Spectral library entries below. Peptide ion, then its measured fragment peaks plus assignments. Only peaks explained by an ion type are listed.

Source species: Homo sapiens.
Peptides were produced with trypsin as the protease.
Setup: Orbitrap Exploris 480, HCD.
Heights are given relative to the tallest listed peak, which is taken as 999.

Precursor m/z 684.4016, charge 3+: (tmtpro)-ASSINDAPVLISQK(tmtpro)
(169.13,347) "PV-CO internal", (197.13,338) "PV internal", (201.12,32) "SI internal", (230.08,123) "ND internal", (281.68,23) "y(2)-NH3(2+)", (301.11,31) "NDA internal", (305.21,137) "whole tag", (310.21,169) "PVL internal"
(343.16,26) "IND internal", (376.25,117) "b(1)", (451.32,468) "y(1)", (463.28,62) "b(2)", (532.30,83) "b(3)-H2O", (550.31,278) "b(3)", (562.35,79) "y(2)-NH3", (579.38,206) "y(2)"
(635.40,45) "a(4)", (645.39,52) "b(4)-H2O", (648.40,36) "y(3)-H2O", (649.38,30) "y(3)-NH3", (663.40,267) "b(4)", (666.41,581) "y(3)", (777.44,74) "b(5)", (779.49,319) "y(4)"
(892.47,479) "b(6)", (892.58,147) "y(5)", (935.51,42) "a(7)", (945.49,38) "b(7)-H2O", (963.50,999) "b(7)", (991.65,28) "y(6)", (1060.56,25) "b(8)", (1088.70,58) "y(7)"
(1159.63,78) "b(9)"
How sure: near certain, 99%

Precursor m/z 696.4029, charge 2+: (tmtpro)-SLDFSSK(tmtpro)
(120.08,65) "immonium F", (305.21,380) "whole tag", (364.25,84) "a(1)", (392.25,391) "b(1)", (451.32,441) "y(1)", (477.33,77) "a(2)", (487.32,35) "b(2)-H2O", (505.33,182) "b(2)"
(538.35,323) "y(2)", (620.36,999) "b(3)", (625.38,385) "y(3)", (687.40,94) "parent-H2O(2+)", (739.43,117) "a(4)", (767.42,344) "b(4)", (772.45,639) "y(4)", (826.46,56) "a(5)"
(836.44,56) "b(5)-H2O", (854.46,293) "b(5)", (887.48,275) "y(5)", (913.49,58) "a(6)", (923.47,70) "b(6)-H2O", (941.49,157) "b(6)", (1000.56,182) "y(6)"
How sure: near certain, 99%

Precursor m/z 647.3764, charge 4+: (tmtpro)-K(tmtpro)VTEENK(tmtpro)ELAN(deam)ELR
(112.09,53) "immonium R-NH3", (158.09,94) "y(1)-NH3", (175.12,513) "y(1)", (271.18,72) "y(2)-NH3", (288.20,686) "y(2)", (305.21,208) "whole tag", (369.26,86) "b(1)(2+)", (399.23,59) "y(3)-H2O"
(417.24,999) "y(3)", (418.80,99) "b(2)(2+)", (515.24,50) "y(4)-NH3", (532.27,284) "y(4)", (533.84,93) "b(4)(2+)", (581.36,58) "b(7)(3+)", (598.36,90) "b(5)(2+)", (603.31,129) "y(5)"
(624.37,89) "b(8)(3+)", (662.07,122) "b(9)(3+)", (685.75,85) "b(10)(3+)", (716.39,146) "y(6)", (724.09,270) "b(11)(3+)", (760.92,75) "y(10)(2+)", (767.10,180) "b(12)(3+)", (845.43,75) "y(7)"
(875.96,61) "y(12)(2+)", (925.49,88) "y(13)(2+)", (1849.98,50) "y(13)"
How sure: near certain, 99%

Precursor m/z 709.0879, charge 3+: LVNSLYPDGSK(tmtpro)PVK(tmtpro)
(136.08,159) "immonium Y", (174.09,46) "NS-CO internal", (184.07,49) "NS-H2O internal", (185.16,289) "a(2)", (202.08,142) "NS internal", (213.16,187) "b(2)", (214.12,40) "VN internal", (249.16,35) "LY-CO internal"
(277.15,47) "LY internal", (283.14,61) "VNS-H2O internal", (297.15,104) "NSL-H2O internal", (301.15,48) "VNS internal", (305.21,106) "whole tag", (315.17,209) "NSL internal", (327.20,99) "b(3)", (386.24,31) "a(4)"
(396.22,168) "b(4)-H2O", (414.23,110) "b(4)", (451.32,199) "y(1)", (478.23,52) "NSLY internal", (499.32,58) "a(5)", (509.31,66) "b(5)-H2O", (527.32,34) "b(5)", (540.37,61) "y(4)(2+)"
(550.39,31) "y(2)", (577.36,43) "GSK(tmtpro) internal", (583.89,36) "y(5)(2+)", (612.40,328) "y(6)(2+)", (647.44,539) "y(3)", (669.91,101) "y(7)(2+)", (718.44,999) "y(8)(2+)", (789.44,216) "PDGSK(tmtpro) internal"
(799.97,304) "y(9)(2+)"
How sure: near certain, 99%

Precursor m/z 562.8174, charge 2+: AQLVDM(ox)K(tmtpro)
(172.11,35) "a(2)", (183.08,302) "b(2)-NH3", (185.16,138) "LV-CO internal", (200.10,999) "b(2)", (213.16,38) "LV internal", (214.15,20) "QL-CO internal", (215.10,22) "VD internal", (242.15,16) "QL internal"
(263.07,26) "DM(ox) internal", (296.16,28) "b(3)-NH3", (305.21,61) "whole tag", (313.19,249) "b(3)", (328.19,24) "LVD internal", (451.32,259) "y(1)", (534.36,182) "y(2)-CH4SO", (598.35,110) "y(2)"
(649.38,400) "y(3)-CH4SO", (695.37,15) "y(3)-H2O", (713.38,221) "y(3)", (748.45,191) "y(4)-CH4SO", (812.45,76) "y(4)", (861.53,73) "y(5)-CH4SO", (925.53,28) "y(5)"
How sure: near certain, 99%